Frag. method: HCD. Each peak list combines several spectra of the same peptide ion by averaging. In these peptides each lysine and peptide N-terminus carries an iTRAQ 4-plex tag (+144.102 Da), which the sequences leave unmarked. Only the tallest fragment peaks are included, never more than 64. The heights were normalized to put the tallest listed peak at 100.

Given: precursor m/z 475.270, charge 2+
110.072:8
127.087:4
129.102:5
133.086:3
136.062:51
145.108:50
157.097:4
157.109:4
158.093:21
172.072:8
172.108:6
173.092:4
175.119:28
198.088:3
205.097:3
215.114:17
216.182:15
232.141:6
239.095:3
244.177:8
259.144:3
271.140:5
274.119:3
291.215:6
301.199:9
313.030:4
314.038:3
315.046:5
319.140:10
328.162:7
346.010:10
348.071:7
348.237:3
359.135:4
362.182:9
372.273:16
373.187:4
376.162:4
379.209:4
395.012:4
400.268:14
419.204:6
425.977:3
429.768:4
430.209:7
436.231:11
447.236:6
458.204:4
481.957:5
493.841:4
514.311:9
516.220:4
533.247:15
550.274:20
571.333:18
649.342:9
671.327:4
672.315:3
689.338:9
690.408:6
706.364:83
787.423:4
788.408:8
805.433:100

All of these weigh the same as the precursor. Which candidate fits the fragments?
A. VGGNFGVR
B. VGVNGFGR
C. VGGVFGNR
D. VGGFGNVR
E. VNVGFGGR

Answer: B
The counts of b and y ions that match are 5 for A, 12 for B, 5 for C, 5 for D and 6 for E.

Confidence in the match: confident
Peak identities:
ion	m/z
internal-GV-CO	129.102
intact tag	145.108
internal-GV	157.097
y_1-H2O	157.109
y_1-NH3	158.093
internal-NG	172.072
y_1	175.119
internal-GF	205.097
y_2-NH3	215.114
a_1	216.182
y_2	232.141
b_1	244.177
internal-GVN	271.140
b_2	301.199
internal-NGF	319.140
internal-GVNG	328.162
y_3-NH3	362.182
a_3	372.273
internal-NGFG	376.162
y_3	379.209
b_3	400.268
y_4-NH3	419.204
y_4	436.231
b_4	514.311
y_5-NH3	533.247
y_5	550.274
b_5	571.333
y_6	649.342
y_7-NH3	689.338
y_7	706.364